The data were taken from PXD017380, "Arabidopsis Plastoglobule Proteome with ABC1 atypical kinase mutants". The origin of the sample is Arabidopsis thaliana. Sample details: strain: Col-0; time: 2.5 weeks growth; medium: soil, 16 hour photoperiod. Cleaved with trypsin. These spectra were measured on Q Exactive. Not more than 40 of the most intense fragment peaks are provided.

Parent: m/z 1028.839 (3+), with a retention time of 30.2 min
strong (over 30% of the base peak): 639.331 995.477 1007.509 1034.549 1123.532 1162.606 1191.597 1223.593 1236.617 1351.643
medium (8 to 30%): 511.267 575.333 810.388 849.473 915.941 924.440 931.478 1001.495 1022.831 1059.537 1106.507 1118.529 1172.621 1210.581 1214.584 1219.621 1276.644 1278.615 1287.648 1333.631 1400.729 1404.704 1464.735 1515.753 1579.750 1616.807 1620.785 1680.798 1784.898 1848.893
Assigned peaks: 810.39 [y6], 924.44 [y7 +N], 995.48 [y8 +A], 1123.53 [y9 +Q], 1236.62 [y10 +I], 1351.64 [y11 +D], 1464.74 [y12 +I], 1579.75 [y13 +D], 1680.80 [y14 +T], 1118.53 [y21(2+)], 1223.59 [y23(2+) +PL], 511.27 [b4], 639.33 [b5 +Q], 849.47 [b7 +PL], 1034.55 [b10 +GGA], 1162.61 [b11 +Q], 1219.62 [b12 +G], 1276.64 [b13 +G], 1404.70 [b14 +Q], 1620.79 [b16 +TD], 1848.89 [b18 +ID], 931.48 [y8-CH4SO], 1059.54 [y9-CH4SO], 1106.51 [y9-NH3], 1172.62 [y10-CH4SO], 1287.65 [y11-CH4SO], 1333.63 [y11-H2O], 1400.73 [y12-CH4SO], 1515.75 [y13-CH4SO], 1616.81 [y14-CH4SO], 1191.60 [y23-CH4SO(2+)], 1214.58 [y23-H2O(2+)], 1278.62 [y24-H2O(2+)], 575.33 [b5-CH4SO], 1784.90 [b18-CH4SO], 915.94 [b18-H2O(2+)], 1007.51 [prec-CH4SO(3+)], 1022.83 [prec-H2O(3+)]
Sequences that fit: {"IM[+15.9949]IHQPLGGAQGGQTDIDIQANEM[+15.9949]LHHK": "99%"}
Calculated mass: 3083.4917 Da
Intensity explained: 97%
Bond coverage: 16 of 27
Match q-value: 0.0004
Observed mass: 3083.495 Da
Order taken from the database: I1-H4, P6-L7, G8-A10, E23-K28